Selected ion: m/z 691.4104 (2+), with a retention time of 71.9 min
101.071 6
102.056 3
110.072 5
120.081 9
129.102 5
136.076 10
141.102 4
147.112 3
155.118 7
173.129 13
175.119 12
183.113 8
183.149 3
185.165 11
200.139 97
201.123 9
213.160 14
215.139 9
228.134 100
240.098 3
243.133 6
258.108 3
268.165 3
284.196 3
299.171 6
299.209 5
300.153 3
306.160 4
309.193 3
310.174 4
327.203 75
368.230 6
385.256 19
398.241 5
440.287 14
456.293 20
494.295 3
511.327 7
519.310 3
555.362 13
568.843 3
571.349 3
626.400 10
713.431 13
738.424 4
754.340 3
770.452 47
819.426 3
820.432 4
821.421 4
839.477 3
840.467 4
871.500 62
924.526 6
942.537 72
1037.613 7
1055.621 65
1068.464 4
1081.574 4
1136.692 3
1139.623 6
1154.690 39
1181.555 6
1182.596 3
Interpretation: NIVLATGSAVAPLR
Est. probability: 0.99
Not ruled out: nothing close
PTMs: none
Elemental formula: C61H108N18O18
Bond coverage: 11 of 13
Neutral mass: 1380.806 Da
Order taken from the database: N1-I2, P12-L13
Peaks accounted for: y1+ = 175.119; y3+ = 385.256; y4+ = 456.293; y5+ = 555.362; y6+ = 626.400; y7+ = 713.431; y8+ = 770.452; y9+ = 871.500; y10+ = 942.537; y11+ = 1055.621; y12+ = 1154.690; b2+ = 228.134; b3+ = 327.203; b4+ = 440.287; b5+ = 511.327; y3-NH3+ = 368.230; y10-H2O+ = 924.526; y11-H2O+ = 1037.613; y11-H2O++ = 519.310; y12-H2O++ = 568.843; b3-H2O+ = 309.193; b3-NH3+ = 310.174; b5-NH3+ = 494.295; a2+ = 200.139; a3+ = 299.209; internal IV-CO = 185.165; internal IV = 213.160; internal VAP = 268.165; internal VLA = 284.196

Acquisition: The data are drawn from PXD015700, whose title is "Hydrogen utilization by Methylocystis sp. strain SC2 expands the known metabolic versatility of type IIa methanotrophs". Material from Methylocystis hydrogenophila was analysed. The sample: strain: SC2; material: cells. Protease: trypsin. Instrument of acquisition: Q Exactive.